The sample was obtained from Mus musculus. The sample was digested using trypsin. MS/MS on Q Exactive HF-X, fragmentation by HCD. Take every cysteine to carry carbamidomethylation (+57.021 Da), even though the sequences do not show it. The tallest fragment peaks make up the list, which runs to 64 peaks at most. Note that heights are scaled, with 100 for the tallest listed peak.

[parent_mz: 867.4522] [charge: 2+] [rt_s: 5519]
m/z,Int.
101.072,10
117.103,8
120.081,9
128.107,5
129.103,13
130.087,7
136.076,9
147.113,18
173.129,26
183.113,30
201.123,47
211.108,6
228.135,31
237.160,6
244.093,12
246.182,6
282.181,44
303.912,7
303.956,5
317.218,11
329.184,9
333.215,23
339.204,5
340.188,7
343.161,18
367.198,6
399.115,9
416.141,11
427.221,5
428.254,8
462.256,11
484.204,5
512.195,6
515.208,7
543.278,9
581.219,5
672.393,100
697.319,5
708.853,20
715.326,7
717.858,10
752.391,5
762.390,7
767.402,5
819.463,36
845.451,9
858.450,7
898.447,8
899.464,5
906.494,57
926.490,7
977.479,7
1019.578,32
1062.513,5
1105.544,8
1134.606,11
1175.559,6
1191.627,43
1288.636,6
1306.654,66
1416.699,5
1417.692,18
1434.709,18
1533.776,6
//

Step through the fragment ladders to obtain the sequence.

Precursor m/z = 867.4522, charge = 2+, neutral mass = 1732.890 Da.

y fragments, read from the C-terminus, starting with one water and one proton (19.018):
y1 147.113: +128.095 = K
y2 246.182: +99.069 = V
y3 333.215: +87.033 = S
y4 462.256: +129.041 = E
y6 672.393: +210.137 = a gap consistent with L/I + P
y7 819.463: +147.070 = F
y8 906.494: +87.031 = S
y9 1019.578: +113.084 = L/I
y10 1134.606: +115.028 = D
y11 1191.627: +57.021 = G
y12 1306.654: +115.027 = D
y13 1434.709: +128.055 = Q
y14 1533.776: +99.067 = V
Last y ion to MH+: 200.12 = a gap consistent with L/I + S, or T + V

b series read N-terminus first; origin at a proton (1.007):
b2 201.123: +200.116 = a gap consistent with L/I + S, or T + V
b4 428.254: +227.131 = a gap consistent with A + R, or L/I + N, or Q + V
b5 543.278: +115.024 = D
b7 715.326: +172.048 = a gap consistent with D + G
b ion 1062.513: +347.187 = residues left unassigned

Combined: {200.116}VQDGDLSF{210.137}ESVK. These steps give only the mass of each gap. Leu and Ile weigh the same, so both are written L.

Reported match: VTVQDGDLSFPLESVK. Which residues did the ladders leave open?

200.116 = VT (calculated 200.116)
210.137 = PL (calculated 210.137)
The peptide's calculated mass is 1732.888 Da.

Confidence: almost certain, 99%
Ion assignments: imm Q 101.072, imm F 120.081, y1-18 129.103, y1-17 130.087, y1 147.113, a2 173.129, b2-18 183.113, b2 201.123, int(VQ) 228.135, int(QD) 244.093, y2 246.182, b3-18 282.181, int(TVQ) 329.184, y3 333.215, int(PLE) 340.188, int(VQD) 343.161, int(QDGD) 416.141, int(PLES) 427.221, b4 428.254, y4 462.256, b5 543.278, y6 672.393, b7-18 697.319, y13-18^2 708.853, b7 715.326, y13^2 717.858, y14^2 767.402, y7 819.463, prec-18^2 858.450, y8 906.494, y9 1019.578, b10 1062.513, y10 1134.606, y11 1191.627, y12-18 1288.636, y12 1306.654, y13-18 1416.699, y13-17 1417.692, y13 1434.709, y14 1533.776